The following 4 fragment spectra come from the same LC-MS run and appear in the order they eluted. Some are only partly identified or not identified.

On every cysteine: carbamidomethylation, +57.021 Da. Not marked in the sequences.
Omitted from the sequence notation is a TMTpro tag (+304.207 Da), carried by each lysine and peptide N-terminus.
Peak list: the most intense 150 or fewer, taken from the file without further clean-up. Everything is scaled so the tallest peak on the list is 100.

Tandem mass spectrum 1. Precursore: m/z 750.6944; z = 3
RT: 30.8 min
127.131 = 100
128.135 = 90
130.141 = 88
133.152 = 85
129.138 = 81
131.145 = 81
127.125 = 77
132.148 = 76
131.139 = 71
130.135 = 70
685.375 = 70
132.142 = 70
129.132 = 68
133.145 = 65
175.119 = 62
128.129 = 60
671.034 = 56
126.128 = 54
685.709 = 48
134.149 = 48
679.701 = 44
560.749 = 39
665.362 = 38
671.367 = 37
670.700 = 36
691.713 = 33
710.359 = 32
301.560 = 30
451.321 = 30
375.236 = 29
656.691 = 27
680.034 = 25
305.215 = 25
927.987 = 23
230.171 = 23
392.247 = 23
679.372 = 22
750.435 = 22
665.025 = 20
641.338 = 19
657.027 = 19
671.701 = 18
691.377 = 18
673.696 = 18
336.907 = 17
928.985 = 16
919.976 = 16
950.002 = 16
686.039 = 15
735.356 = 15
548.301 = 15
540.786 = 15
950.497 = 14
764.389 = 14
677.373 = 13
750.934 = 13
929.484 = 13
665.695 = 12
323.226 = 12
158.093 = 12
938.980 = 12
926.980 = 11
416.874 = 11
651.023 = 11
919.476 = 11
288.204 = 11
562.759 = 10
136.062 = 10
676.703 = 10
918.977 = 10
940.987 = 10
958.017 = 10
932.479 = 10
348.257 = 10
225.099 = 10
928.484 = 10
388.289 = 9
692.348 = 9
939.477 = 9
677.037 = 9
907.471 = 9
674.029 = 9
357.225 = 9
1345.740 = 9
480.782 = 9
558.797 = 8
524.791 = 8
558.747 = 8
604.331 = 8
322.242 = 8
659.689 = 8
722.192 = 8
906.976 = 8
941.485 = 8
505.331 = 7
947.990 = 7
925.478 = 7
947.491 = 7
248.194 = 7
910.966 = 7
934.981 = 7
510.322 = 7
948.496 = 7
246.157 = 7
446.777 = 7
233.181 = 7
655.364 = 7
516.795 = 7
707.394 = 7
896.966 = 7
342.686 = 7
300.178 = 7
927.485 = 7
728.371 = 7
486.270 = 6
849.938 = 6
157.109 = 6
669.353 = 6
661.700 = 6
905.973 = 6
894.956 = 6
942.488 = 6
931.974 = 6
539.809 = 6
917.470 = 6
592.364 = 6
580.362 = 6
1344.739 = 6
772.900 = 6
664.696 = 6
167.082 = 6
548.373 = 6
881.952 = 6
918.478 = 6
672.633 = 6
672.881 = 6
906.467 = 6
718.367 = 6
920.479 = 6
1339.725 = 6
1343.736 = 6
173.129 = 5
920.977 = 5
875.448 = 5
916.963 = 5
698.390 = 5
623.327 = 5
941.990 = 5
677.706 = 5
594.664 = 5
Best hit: ST[+79.9663]SREELVRS[+79.9663]HESLR
Confidence: 45%
Also possible: STS[+79.9663]REELVRS[+79.9663]HESLR (confidence 40%)
The peaks do not settle the modification site.
Fragment matches for the leading candidate:
m/z 127.131: reporter ion
m/z 128.135: reporter ion
m/z 130.141: reporter ion
m/z 133.152: reporter ion
m/z 129.138: reporter ion
m/z 131.145: reporter ion
m/z 127.125: reporter ion
m/z 132.148: reporter ion
m/z 131.139: reporter ion
m/z 130.135: reporter ion
m/z 132.142: reporter ion
m/z 129.132: reporter ion
m/z 133.145: reporter ion
m/z 175.119: y(1)
m/z 128.129: reporter ion
m/z 126.128: reporter ion
m/z 134.149: reporter ion
m/z 710.359: y(6)-H3PO4
m/z 375.236: y(3)
m/z 305.215: tag ion
m/z 392.247: b(1)
m/z 641.338: y(5)
m/z 158.093: y(1)-NH3
m/z 288.204: y(2)
m/z 357.225: y(3)-H2O
m/z 604.331: y(10)-H3PO4 2+
m/z 486.270: y(4)-H2O
m/z 157.109: y(1)-H2O
m/z 539.809: y(9)-H3PO4 2+
m/z 672.881: b(9)-H3PO4 2+
m/z 623.327: y(5)-H2O

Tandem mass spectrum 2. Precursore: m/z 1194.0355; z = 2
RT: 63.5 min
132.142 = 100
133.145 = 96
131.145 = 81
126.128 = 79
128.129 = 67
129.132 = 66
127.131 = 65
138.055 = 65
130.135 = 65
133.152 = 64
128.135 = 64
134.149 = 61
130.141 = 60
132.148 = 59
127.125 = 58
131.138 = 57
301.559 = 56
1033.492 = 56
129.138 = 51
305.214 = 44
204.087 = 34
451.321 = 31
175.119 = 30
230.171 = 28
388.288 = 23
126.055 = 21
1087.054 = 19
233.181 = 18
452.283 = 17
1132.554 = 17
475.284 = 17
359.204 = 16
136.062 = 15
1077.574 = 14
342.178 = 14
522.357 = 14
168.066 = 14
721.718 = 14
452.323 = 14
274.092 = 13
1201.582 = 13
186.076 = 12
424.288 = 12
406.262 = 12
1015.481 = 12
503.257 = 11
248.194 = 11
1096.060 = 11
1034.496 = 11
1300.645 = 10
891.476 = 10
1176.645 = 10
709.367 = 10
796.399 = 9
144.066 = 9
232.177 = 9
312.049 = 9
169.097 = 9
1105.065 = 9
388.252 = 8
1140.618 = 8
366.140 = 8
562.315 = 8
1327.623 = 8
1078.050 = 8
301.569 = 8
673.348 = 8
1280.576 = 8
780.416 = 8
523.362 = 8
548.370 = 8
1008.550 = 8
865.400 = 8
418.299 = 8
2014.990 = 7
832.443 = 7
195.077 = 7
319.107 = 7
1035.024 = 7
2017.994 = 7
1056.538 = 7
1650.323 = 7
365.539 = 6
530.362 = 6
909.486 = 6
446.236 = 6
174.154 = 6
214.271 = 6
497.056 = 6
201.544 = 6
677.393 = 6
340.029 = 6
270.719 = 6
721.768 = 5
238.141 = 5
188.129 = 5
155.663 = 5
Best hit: TSSESIVS[+79.9663]VPASSTS[+79.9663]GSPSR
Confidence: 35%
Also possible: TSSESIVS[+79.9663]VPAS[+79.9663]STSGSPSR (confidence 25%); TSSESIVS[+79.9663]VPASS[+79.9663]TSGSPSR (confidence 20%); TSSESIVS[+79.9663]VPASST[+79.9663]SGSPSR (confidence 10%)
The peaks do not settle the modification site.
Fragment matches for the leading candidate:
m/z 132.142: reporter ion
m/z 133.145: reporter ion
m/z 131.145: reporter ion
m/z 126.128: reporter ion
m/z 128.129: reporter ion
m/z 129.132: reporter ion
m/z 127.131: reporter ion
m/z 130.135: reporter ion
m/z 133.152: reporter ion
m/z 128.135: reporter ion
m/z 134.149: reporter ion
m/z 130.141: reporter ion
m/z 132.148: reporter ion
m/z 127.125: reporter ion
m/z 131.138: reporter ion
m/z 129.138: reporter ion
m/z 305.214: tag ion
m/z 175.119: y(1)
m/z 475.284: b(2)-H2O
m/z 359.204: y(3)
m/z 1077.574: b(8)-H3PO4
m/z 342.178: y(3)-NH3
m/z 406.262: b(1)
m/z 1015.481: y(11)-H3PO4
m/z 503.257: y(5)
m/z 891.476: b(6)-H2O
m/z 1176.645: b(9)-H3PO4
m/z 709.367: b(4)
m/z 796.399: b(5)
m/z 562.315: b(3)-H2O
m/z 1008.550: b(7)
m/z 909.486: b(6)
m/z 446.236: y(4)

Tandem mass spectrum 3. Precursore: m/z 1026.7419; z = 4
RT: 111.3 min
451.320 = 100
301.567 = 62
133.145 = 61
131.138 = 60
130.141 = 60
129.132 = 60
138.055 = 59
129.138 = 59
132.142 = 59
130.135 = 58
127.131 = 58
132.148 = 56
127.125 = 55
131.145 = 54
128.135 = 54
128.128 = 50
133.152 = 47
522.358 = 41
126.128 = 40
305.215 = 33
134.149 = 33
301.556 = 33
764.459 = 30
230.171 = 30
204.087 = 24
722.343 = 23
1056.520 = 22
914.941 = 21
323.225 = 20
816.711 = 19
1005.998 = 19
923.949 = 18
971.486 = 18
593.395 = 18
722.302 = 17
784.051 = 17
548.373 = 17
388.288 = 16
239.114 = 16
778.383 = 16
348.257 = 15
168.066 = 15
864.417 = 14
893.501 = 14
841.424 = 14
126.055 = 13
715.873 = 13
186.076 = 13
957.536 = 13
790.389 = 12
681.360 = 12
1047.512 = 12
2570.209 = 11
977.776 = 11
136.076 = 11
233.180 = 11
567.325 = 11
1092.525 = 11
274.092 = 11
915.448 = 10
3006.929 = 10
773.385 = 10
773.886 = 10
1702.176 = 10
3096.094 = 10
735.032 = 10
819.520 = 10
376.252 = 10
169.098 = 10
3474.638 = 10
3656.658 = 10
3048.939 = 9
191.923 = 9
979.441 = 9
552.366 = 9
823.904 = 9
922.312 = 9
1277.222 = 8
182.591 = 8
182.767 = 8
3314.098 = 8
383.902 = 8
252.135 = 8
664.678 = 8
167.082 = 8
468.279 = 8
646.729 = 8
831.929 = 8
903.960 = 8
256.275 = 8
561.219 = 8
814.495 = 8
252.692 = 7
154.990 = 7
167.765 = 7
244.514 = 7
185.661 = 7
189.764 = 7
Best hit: YSGHDDLIRS[+79.9663]DVSDIS[+79.9663]THTVTYGNIEGNAAK
Confidence: 25%
Also possible: YSGHDDLIRS[+79.9663]DVSDISTHTVTY[+79.9663]GNIEGNAAK (confidence 20%); YSGHDDLIRS[+79.9663]DVSDIST[+79.9663]HTVTYGNIEGNAAK (confidence 15%); YSGHDDLIRS[+79.9663]DVSDISTHT[+79.9663]VTYGNIEGNAAK (confidence 15%)
The peaks do not settle the modification site.
Fragment matches for the leading candidate:
m/z 451.320: y(1)
m/z 133.145: reporter ion
m/z 131.138: reporter ion
m/z 130.141: reporter ion
m/z 129.132: reporter ion
m/z 129.138: reporter ion
m/z 132.142: reporter ion
m/z 130.135: reporter ion
m/z 127.131: reporter ion
m/z 132.148: reporter ion
m/z 127.125: reporter ion
m/z 131.145: reporter ion
m/z 128.135: reporter ion
m/z 128.128: reporter ion
m/z 133.152: reporter ion
m/z 522.358: y(2)
m/z 126.128: reporter ion
m/z 305.215: tag ion
m/z 134.149: reporter ion
m/z 764.459: y(5)
m/z 923.949: b(14)-H3PO4 2+
m/z 593.395: y(3)
m/z 864.417: b(5)
m/z 893.501: y(6)
m/z 715.873: b(10)-H3PO4 2+
m/z 681.360: b(9) 2+
m/z 136.076: imm. Y
m/z 1092.525: b(7)
m/z 773.385: b(11)-H3PO4 2+
m/z 773.886: b(11)-H3PO4 2+ M+1
m/z 979.441: b(6)
m/z 468.279: b(1)

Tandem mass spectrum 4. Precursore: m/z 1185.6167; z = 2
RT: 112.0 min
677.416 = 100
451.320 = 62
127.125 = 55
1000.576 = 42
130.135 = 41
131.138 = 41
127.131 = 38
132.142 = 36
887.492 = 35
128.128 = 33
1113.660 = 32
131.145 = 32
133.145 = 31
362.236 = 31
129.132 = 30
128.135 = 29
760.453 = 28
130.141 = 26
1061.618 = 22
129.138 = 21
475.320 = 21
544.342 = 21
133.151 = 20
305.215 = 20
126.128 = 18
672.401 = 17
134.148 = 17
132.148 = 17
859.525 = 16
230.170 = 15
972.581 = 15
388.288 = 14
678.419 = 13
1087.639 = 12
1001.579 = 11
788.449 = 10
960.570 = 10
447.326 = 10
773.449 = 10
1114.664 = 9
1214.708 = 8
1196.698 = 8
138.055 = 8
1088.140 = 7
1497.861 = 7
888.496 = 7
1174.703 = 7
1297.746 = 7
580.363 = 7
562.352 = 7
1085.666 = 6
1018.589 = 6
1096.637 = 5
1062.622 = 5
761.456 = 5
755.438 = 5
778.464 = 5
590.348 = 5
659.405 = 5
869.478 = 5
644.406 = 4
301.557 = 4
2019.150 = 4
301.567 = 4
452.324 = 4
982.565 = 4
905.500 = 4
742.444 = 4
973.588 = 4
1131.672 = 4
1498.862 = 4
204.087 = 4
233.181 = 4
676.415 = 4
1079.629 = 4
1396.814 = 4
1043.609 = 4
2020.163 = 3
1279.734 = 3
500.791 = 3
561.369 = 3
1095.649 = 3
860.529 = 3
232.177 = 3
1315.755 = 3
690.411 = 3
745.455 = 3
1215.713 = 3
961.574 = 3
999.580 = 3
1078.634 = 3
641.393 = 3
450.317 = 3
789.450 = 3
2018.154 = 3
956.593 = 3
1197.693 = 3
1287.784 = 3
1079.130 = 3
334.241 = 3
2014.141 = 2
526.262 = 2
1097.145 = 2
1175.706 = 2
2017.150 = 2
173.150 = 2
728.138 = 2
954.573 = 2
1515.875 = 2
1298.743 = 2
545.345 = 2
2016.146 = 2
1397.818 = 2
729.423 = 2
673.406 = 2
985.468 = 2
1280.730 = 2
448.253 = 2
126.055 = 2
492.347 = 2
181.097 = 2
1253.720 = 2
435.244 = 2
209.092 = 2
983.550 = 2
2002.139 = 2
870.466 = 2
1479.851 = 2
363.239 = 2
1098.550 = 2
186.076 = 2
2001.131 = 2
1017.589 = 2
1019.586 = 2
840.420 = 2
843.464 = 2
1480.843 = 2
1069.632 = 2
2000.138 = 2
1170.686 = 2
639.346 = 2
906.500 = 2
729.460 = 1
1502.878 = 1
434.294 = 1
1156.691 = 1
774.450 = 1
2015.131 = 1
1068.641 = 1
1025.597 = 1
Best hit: GIS[+79.9663]QTNLITTVT[+79.9663]PEK
Confidence: 70%
Also possible: GISQT[+79.9663]NLITTVT[+79.9663]PEK (confidence 30%)
The peaks do not settle the modification site.
Fragment matches for the leading candidate:
m/z 677.416: y(3)
m/z 451.320: y(1)
m/z 127.125: reporter ion
m/z 1000.576: b(7)-H3PO4
m/z 130.135: reporter ion
m/z 131.138: reporter ion
m/z 127.131: reporter ion
m/z 132.142: reporter ion
m/z 887.492: b(6)-H3PO4
m/z 128.128: reporter ion
m/z 1113.660: b(8)-H3PO4
m/z 131.145: reporter ion
m/z 133.145: reporter ion
m/z 362.236: b(1)
m/z 129.132: reporter ion
m/z 128.135: reporter ion
m/z 760.453: y(4)-H3PO4
m/z 130.141: reporter ion
m/z 1061.618: y(7)-H3PO4
m/z 129.138: reporter ion
m/z 475.320: b(2)
m/z 544.342: b(3)-H3PO4
m/z 133.151: reporter ion
m/z 305.215: tag ion
m/z 126.128: reporter ion
m/z 672.401: b(4)-H3PO4
m/z 134.148: reporter ion
m/z 132.148: reporter ion
m/z 859.525: y(5)-H3PO4
m/z 678.419: y(3) M+1
m/z 1001.579: b(7)-H3PO4 M+1
m/z 960.570: y(6)-H3PO4
m/z 447.326: a(2)
m/z 773.449: b(5)-H3PO4
m/z 1114.664: b(8)-H3PO4 M+1
m/z 1214.708: b(9)-H3PO4
m/z 888.496: b(6)-H3PO4 M+1
m/z 1174.703: y(8)-H3PO4
m/z 580.363: y(2)
m/z 562.352: y(2)-H2O
m/z 1062.622: y(7)-H3PO4 M+1
m/z 761.456: y(4)-H3PO4 M+1
m/z 659.405: y(3)-H2O
m/z 452.324: y(1) M+1
m/z 860.529: y(5)-H3PO4 M+1
m/z 1315.755: b(10)-H3PO4
m/z 1215.713: b(9)-H3PO4 M+1
m/z 961.574: y(6)-H3PO4 M+1
m/z 1287.784: y(9)-H3PO4
m/z 334.241: a(1)
m/z 1175.706: y(8)-H3PO4 M+1
m/z 545.345: b(3)-H3PO4 M+1
m/z 673.406: b(4)-H3PO4 M+1
m/z 985.468: b(6)
m/z 363.239: b(1) M+1
m/z 1098.550: b(7)
m/z 840.420: y(4)-H2O
m/z 1502.878: y(11)-H3PO4
m/z 434.294: y(1)-NH3
m/z 774.450: b(5)-H3PO4 M+1

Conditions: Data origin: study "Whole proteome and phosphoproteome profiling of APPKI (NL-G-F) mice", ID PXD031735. Biological source: Mus musculus. Experimental condition: material: brain. Digestion protease: trypsin. MS instrument: Q Exactive HF | fragmentation: HCD.